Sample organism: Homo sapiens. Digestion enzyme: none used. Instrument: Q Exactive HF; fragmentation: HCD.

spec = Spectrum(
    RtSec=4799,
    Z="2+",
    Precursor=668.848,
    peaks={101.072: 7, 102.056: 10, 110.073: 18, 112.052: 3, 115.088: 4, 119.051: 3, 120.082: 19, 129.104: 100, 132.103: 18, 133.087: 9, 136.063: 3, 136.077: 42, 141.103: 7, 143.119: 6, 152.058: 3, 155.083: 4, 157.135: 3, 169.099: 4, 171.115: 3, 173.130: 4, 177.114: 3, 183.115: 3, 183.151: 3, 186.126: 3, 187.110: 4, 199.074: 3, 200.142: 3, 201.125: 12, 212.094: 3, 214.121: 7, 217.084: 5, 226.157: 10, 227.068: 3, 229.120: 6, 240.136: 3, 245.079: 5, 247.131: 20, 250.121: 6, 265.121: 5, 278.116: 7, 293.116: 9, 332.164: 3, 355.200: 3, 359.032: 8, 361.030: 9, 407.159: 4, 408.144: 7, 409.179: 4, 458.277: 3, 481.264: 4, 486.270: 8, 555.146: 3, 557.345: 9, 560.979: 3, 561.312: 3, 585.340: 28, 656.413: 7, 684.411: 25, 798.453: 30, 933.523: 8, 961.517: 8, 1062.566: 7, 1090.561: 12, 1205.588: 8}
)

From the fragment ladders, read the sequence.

A precursor at m/z 668.848 with charge 2+ means a neutral mass of 1335.681 Da.

b ions read from the N-terminal end; the starting point is a proton (1.007):
b 486.270: +485.263 = a gap that this step does not resolve
b 585.340: +99.070 = V
b 684.411: +99.071 = V
b 798.453: +114.042 = N
b 961.517: +163.064 = Y
b 1090.561: +129.044 = E
b 1205.588: +115.027 = D
From the last b ion up to MH+ less water: 113.09 = L/I

Together the steps give <485.263>VVNYEDL, with each open stretch written as its mass. L is written for L/I.

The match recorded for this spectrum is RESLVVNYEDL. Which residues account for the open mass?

485.263: RESL, 485.260 by calculation
Its calculated mass is 1335.667 Da, and the precursor gives 1335.681.

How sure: 99%
Ions assigned: 102.056 is immonium E, 132.103 is y1, 136.077 is immonium Y, 229.120 is y2-H2O, 247.131 is y2, 407.159 is int. NYE, 408.144 is int. YED, 458.277 is a4, 481.264 is b8 2+, 486.270 is b4, 557.345 is a5, 585.340 is b5, 656.413 is a6, 684.411 is b6, 798.453 is b7, 933.523 is a8, 961.517 is b8, 1062.566 is a9, 1090.561 is b9, 1205.588 is b10